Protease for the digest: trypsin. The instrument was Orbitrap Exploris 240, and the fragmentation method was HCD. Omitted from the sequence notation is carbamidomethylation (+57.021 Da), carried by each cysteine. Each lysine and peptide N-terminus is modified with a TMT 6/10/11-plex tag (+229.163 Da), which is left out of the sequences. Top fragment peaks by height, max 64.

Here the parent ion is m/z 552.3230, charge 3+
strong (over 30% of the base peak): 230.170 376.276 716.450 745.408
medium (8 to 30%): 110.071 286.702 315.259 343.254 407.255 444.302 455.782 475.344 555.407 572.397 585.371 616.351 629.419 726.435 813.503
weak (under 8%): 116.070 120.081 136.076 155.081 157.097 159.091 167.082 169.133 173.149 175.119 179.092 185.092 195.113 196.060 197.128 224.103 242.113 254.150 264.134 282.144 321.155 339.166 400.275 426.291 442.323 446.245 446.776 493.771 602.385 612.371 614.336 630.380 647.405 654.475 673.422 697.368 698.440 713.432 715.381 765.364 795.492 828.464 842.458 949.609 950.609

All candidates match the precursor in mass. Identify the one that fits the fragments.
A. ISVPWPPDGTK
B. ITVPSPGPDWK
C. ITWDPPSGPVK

C
Matched b and y ions: 2 for A, 3 for B and 14 for C.

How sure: 99%
Peaks accounted for: 376.276 = y1, 475.344 = y2, 572.397 = y3, 286.702 = y3^2, 629.419 = y4, 716.450 = y5, 813.503 = y6, 407.255 = y6^2, 455.782 = y7^2, 343.254 = b1, 444.302 = b2, 630.380 = b3, 745.408 = b4, 842.458 = b5, 698.440 = y5-18, 795.492 = y6-18, 446.776 = y7-18^2, 426.291 = b2-18, 612.371 = b3-18, 315.259 = a1, 602.385 = a3, 155.081 = internal GP, 157.097 = internal PS-28, 167.082 = internal PS-18, 169.133 = internal PV-28, 185.092 = internal PS, 195.113 = internal PP, 197.128 = internal PV, 224.103 = internal PSG-18, 242.113 = internal PSG, 254.150 = internal GPV, 264.134 = internal PPS-18, 282.144 = internal PPS, 339.166 = internal PPSG, 159.091 = imm W, 230.170 = cleaved tag